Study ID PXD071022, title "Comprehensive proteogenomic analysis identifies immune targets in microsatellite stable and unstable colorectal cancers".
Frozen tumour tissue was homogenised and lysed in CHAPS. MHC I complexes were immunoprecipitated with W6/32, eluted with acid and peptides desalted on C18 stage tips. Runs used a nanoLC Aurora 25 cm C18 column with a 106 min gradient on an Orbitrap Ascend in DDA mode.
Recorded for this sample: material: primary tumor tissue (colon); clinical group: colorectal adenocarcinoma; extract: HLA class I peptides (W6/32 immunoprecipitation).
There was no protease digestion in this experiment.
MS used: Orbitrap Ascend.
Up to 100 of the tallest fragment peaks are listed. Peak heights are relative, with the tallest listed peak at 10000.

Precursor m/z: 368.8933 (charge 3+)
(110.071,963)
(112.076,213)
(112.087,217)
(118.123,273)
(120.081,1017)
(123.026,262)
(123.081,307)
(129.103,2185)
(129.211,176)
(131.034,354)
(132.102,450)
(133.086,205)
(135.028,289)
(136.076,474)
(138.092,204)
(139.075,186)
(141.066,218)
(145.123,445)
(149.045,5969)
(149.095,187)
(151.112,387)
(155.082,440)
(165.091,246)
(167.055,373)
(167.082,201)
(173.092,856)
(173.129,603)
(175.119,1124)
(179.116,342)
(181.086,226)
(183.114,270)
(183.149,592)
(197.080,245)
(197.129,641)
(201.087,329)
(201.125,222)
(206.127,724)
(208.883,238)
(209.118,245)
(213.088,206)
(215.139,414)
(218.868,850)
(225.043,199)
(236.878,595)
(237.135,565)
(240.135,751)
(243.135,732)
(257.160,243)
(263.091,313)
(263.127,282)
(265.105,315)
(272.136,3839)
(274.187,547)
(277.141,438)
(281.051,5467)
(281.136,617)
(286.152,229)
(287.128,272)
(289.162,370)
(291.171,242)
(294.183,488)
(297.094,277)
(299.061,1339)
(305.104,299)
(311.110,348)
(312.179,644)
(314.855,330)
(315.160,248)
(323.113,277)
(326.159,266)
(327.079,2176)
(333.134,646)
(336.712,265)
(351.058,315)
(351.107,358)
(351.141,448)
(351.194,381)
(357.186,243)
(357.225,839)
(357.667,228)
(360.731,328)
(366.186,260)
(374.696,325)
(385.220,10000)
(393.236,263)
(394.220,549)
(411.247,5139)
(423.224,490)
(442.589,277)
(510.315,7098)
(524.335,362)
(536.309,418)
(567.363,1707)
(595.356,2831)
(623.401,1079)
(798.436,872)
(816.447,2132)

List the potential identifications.
RDIPIVHRV
Match probability: 99%
Runners-up: none in contention

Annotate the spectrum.
274.187 y2+
411.247 y3+
206.127 y3++
510.315 y4+
623.401 y5+
360.731 y6++
272.136 b2+
385.220 b3+
595.356 b5+
257.160 y2-NH3+
393.236 y3-H2O+
394.220 y3-NH3+
357.225 a3+
567.363 a5+
237.135 int VH
110.071 imm. H
112.087 imm. R-NH3

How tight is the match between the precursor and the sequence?
With a calculated m/z of 368.8927, the error comes to +1.5 ppm.

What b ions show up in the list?
b2, b3 and b5.

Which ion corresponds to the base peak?
m/z 385.220 is b3+: the first 3 residues (RDI), charge 1+.